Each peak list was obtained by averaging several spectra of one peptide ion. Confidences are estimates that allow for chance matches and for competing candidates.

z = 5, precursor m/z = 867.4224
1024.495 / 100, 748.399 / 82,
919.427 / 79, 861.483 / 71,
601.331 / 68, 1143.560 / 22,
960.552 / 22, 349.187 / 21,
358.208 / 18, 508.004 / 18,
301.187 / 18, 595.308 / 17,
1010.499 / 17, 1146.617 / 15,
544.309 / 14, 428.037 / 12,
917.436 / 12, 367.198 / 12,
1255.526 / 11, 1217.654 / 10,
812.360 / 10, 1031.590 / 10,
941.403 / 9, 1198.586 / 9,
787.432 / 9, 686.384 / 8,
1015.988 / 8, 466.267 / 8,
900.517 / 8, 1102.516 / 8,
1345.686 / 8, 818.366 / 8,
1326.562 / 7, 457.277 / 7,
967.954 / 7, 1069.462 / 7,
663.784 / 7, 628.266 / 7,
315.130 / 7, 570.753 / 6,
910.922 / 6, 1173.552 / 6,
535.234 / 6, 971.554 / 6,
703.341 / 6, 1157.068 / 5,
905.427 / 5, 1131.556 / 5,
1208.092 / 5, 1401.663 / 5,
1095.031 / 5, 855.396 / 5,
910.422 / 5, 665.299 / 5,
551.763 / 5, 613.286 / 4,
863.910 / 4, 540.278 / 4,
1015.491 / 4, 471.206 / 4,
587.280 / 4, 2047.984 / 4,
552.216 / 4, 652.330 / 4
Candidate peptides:
- ITTSHYDVGGAAIDNHGQPLPPATVEGC[+57.0215]EQADAVLFGSVGGPK | 0.99
PTMs: carbamidomethylation on C28
Calculated monoisotopic mass: 4332.0757 Da
Matched intensity: 77%
Source protein: 3-isopropylmalate dehydrogenase (leuB, P30125)
Organism: Escherichia coli
Annotation: 1024.495: b20(2+), 748.399: y8, 919.427: b18(2+), 861.483: y9, 601.331: y7, 1143.560: y23(2+), 960.552: y10, 358.208: y4, 301.187: y3, 595.308: PPATVE internal, 1146.617: y12, 544.309: y6, 917.436: b8, 367.198: PPAT internal, 1217.654: y13, 1031.590: y11, 1198.586: b24-H2O(2+), 1015.988: b20-NH3(2+), 466.267: PPATV internal, 1102.516: b11, 818.366: b7, 457.277: y5, 967.954: b19(2+), 315.130: QAD internal, 910.922: y18(2+), 1173.552: b12, 703.341: b6, 1157.068: b23(2+), 1401.663: b14, 1095.031: y22(2+), 855.396: b17(2+), 910.422: b18-H2O(2+), 551.763: b11(2+), 613.286: b18(3+), 540.278: b5, 1015.491: b20-H2O(2+), 587.280: b12(2+), 2047.984: b20

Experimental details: The sample under study is from Escherichia coli. How were the ions fragmented? By HCD.